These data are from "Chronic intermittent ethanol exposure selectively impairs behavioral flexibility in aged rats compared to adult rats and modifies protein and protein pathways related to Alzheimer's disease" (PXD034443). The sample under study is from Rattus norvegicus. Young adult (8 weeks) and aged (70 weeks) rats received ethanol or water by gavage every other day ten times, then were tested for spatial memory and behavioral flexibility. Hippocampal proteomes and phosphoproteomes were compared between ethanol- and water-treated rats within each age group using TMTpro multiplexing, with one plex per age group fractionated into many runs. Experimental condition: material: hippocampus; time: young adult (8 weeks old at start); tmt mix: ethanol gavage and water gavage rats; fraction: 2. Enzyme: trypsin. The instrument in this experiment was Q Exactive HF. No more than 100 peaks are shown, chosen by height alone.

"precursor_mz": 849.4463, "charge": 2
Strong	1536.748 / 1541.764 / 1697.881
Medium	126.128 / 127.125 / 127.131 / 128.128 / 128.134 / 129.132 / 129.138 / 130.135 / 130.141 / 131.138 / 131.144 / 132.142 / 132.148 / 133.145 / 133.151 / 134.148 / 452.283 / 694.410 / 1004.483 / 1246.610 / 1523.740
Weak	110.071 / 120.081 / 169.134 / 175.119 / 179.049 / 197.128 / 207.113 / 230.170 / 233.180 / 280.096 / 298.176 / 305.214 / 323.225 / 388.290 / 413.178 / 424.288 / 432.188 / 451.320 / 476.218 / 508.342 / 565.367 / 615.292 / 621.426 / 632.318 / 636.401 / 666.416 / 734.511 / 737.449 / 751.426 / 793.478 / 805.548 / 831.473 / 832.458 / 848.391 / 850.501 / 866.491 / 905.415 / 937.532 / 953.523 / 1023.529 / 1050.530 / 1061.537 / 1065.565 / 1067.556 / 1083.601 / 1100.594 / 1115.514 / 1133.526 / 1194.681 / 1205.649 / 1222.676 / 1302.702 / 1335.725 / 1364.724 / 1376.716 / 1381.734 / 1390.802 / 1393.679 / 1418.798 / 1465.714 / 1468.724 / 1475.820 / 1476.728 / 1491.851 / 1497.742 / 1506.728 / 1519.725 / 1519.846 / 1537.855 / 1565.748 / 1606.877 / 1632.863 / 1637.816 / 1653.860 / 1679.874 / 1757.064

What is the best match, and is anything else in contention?
[TMTpro]-FLEVGSERPVTC[Carbamidomethyl]
Estimated confidence: 99%
Next best: none in contention

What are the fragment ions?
{"179.049": "y1", "280.096": "y2", "476.218": "y4", "632.318": "y5", "905.415": "y8", "1004.483": "y9", "1133.526": "y10", "1246.610": "y11", "452.283": "b1", "565.367": "b2", "694.410": "b3", "793.478": "b4", "937.532": "b6", "1222.676": "b8", "1418.798": "b10", "1519.846": "b11", "615.292": "y5-NH3", "1115.514": "y10-H2O", "1205.649": "b8-NH3", "1302.702": "b9-NH3", "751.426": "b11-H2O(2+)", "424.288": "a1", "666.416": "a3", "1194.681": "a8", "1390.802": "a10", "1491.851": "a11", "1697.881": "p", "298.176": "internal PVT", "120.081": "F immonium", "305.214": "intact tag", "126.128": "reporter ion", "127.125": "reporter ion", "127.131": "reporter ion", "128.128": "reporter ion", "128.134": "reporter ion", "129.132": "reporter ion", "129.138": "reporter ion", "130.135": "reporter ion", "130.141": "reporter ion", "131.138": "reporter ion", "131.144": "reporter ion", "132.142": "reporter ion", "132.148": "reporter ion", "133.145": "reporter ion", "133.151": "reporter ion", "134.148": "reporter ion"}

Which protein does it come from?
Intercellular adhesion molecule 5 (Icam5, D4A435), residues 238 to 249.

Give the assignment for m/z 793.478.
That's b4 at m/z 793.478, in other words the first 4 residues (FLEV), charge 1+.

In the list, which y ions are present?
y1, y2, y4, y5, y8, y9, y10 and y11.

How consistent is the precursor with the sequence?
By calculation the m/z is 849.4462, which means an error of +0.1 ppm.